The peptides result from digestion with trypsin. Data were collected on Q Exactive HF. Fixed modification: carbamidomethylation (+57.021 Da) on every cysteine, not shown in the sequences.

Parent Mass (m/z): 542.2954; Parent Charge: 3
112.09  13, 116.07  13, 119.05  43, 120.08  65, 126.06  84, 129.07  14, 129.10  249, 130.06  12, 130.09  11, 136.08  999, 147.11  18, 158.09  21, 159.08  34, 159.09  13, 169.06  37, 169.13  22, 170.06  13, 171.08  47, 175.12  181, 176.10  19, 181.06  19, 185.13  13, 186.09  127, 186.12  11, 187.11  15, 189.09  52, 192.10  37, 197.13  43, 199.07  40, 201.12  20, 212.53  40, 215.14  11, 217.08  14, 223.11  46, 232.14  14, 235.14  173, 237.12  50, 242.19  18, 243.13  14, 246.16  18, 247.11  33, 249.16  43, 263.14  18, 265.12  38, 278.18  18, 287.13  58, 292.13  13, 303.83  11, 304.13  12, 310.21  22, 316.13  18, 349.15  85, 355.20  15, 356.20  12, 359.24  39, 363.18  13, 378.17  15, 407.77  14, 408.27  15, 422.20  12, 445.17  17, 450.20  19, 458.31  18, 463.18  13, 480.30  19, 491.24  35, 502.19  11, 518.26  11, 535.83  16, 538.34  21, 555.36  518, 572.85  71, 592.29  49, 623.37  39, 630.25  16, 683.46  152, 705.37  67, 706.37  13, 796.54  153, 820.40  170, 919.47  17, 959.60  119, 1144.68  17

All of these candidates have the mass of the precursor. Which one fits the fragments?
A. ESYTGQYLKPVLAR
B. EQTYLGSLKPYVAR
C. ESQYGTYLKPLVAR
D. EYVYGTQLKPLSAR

A, ESYTGQYLKPVLAR.

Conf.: near certain, 99%
Fragment assignments: 112.09 is immonium R-NH3, 136.08 is immonium Y, 158.09 is y1-NH3, 159.08 is int TG, 169.13 is int PV-CO, 175.12 is y1, 185.13 is int LA, 186.09 is int GQ, 189.09 is a2, 197.13 is int PV, 199.07 is b2-H2O, 217.08 is b2, 237.12 is int YT-CO, 242.19 is int LK, 246.16 is y2, 247.11 is int YT-H2O, 265.12 is int YT, 278.18 is y5++, 287.13 is int TGQ, 292.13 is int QY, 310.21 is int PVL, 349.15 is int GQY, 359.24 is y3, 450.20 is int YTGQ, 458.31 is y4, 463.18 is b4-H2O, 480.30 is y8++, 535.83 is y9-NH3++, 538.34 is y5-NH3, 555.36 is y5, 572.85 is y10++, 623.37 is y11++, 683.46 is y6, 796.54 is y7, 959.60 is y8, 1144.68 is y10